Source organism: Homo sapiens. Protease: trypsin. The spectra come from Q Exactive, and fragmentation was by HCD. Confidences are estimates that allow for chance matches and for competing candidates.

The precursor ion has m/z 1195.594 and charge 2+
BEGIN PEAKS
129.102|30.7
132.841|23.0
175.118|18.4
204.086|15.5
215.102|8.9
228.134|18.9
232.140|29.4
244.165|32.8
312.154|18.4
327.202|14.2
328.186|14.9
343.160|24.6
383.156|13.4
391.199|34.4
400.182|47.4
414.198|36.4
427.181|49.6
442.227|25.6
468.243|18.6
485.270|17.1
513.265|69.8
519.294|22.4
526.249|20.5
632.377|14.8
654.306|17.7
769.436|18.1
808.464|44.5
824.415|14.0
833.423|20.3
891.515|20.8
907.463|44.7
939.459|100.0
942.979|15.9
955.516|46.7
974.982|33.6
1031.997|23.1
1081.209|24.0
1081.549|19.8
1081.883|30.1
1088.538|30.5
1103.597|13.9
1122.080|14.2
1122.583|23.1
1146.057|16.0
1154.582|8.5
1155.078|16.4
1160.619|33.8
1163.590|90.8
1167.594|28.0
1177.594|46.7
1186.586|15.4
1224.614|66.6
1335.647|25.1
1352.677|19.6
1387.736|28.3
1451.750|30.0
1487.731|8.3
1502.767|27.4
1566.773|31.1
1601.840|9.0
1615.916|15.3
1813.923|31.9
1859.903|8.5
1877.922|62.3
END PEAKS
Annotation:
y2: 244.165
y3: 391.199
y4: 519.294
y5: 632.377
y6: 769.436
y7: 955.516
y9: 1167.594
y10: 1224.614
y11: 1352.677
y12: 1451.750
y13: 1566.773
y14++: 833.423
y16: 1877.922
y17++: 974.982
y18++: 1031.997
y19++: 1088.538
y20++: 1146.057
b2: 215.102
b3: 328.186
b4: 442.227
b5: 513.265
b8: 824.415
y1-H2O: 129.102
y3-CH4SO: 327.202
y7-CH4SO: 891.515
y9-CH4SO: 1103.597
y10-CH4SO: 1160.619
y11-NH3: 1335.647
y12-CH4SO: 1387.736
y13-CH4SO: 1502.767
y14-CH4SO: 1601.840
y16-CH4SO: 1813.923
y16-H2O: 1859.903
y17-CH4SO++: 942.979
a5: 485.270
parent-CH4SO++: 1163.590
parent-H2O++: 1186.586
int(IN): 228.134
int(PDV): 312.154
int(DIN): 343.160
int(DVQG): 400.182
int(DINA): 414.198
int(PDVD): 427.181
int(PDVDV): 526.249
int(PDVDVQ): 654.306
What it could be:
1. VDINAPDVDVQGPDWHLKM(ox)PK | confident
Mods: oxidation on M19
Chemical formula: C106H164N28O33S
Share of listed intensity explained: 71%
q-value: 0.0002
Residues whose order the peaks leave open: P6-D7, P13-D14, P20-K21